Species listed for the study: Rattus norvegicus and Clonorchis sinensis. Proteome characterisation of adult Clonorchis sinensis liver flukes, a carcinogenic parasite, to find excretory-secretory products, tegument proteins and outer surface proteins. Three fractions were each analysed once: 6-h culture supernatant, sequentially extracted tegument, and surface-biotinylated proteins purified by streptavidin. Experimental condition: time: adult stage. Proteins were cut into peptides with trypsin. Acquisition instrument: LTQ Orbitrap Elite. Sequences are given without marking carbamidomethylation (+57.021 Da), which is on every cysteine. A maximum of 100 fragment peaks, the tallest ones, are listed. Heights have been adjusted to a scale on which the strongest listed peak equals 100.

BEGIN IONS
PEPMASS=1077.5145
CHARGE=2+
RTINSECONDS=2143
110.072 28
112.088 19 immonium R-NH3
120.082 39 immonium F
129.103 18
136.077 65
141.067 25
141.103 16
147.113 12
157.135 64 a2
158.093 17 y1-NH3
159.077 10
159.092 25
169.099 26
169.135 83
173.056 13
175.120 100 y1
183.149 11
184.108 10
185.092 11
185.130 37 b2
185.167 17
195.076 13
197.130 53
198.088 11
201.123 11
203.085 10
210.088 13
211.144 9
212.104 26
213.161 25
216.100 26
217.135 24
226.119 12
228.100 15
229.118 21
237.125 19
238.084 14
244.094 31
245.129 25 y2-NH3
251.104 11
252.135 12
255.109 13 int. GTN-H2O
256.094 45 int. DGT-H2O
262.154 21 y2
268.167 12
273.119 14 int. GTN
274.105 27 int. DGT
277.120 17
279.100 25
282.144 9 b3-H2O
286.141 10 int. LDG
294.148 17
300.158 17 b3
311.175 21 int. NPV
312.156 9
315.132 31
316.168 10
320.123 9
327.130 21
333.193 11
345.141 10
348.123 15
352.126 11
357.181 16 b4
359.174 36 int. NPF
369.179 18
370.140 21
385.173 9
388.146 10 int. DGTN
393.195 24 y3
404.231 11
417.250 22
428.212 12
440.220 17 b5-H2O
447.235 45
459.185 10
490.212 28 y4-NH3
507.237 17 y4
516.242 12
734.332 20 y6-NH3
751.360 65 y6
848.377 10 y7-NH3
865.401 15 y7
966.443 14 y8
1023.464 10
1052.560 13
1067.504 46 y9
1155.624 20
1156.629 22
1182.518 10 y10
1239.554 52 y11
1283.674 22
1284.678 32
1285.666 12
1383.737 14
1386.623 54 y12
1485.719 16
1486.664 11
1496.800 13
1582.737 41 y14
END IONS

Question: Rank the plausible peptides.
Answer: ALDGTNPVFGDTTNPFNMSR 99%

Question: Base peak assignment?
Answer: At m/z 175.120 the ion is y1, which denotes the last residue (R), charge 1+.